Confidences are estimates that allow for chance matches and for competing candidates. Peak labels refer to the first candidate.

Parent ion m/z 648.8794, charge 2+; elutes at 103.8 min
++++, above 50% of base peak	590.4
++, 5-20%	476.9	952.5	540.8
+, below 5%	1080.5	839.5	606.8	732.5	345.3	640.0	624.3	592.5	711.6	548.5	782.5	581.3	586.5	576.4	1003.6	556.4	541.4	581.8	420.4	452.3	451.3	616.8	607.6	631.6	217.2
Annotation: {"217.2": "y2", "345.3": "y3", "452.3": "b1", "586.5": "y6", "624.3": "b3", "640.0": "prec-H2O²⁺", "711.6": "b4", "782.5": "b5", "839.5": "b6", "952.5": "b7", "1080.5": "b8"}
Candidate peptides:
- (tmtpro)-FTASAGIQVV	0.99
Formula: C53[13C]7H98N12[15N]2O17
Theoretical neutral mass: 1295.7410 Da
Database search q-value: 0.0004
Protein match: Alpha-enolase (Eno1, P17182)
Protein positions: 307-316
Organism: Mus musculus
Measured neutral mass: 1295.744 Da
Cleavage: one end was not made by the enzyme
Order not fixed by the main ion series: T2-A3

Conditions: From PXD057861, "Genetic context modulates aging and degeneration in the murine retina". Source organism: Mus musculus. Recorded for this sample: material: retina; mixed conditions: nine mouse strains at 4, 12 and 18 months, both sexes, plus pooled carrier channel. The proteins underwent trypsin digestion. MS2 spectra: CID, acquired on Orbitrap Eclipse. The fragment scans are low resolution (about ±0.5 m/z).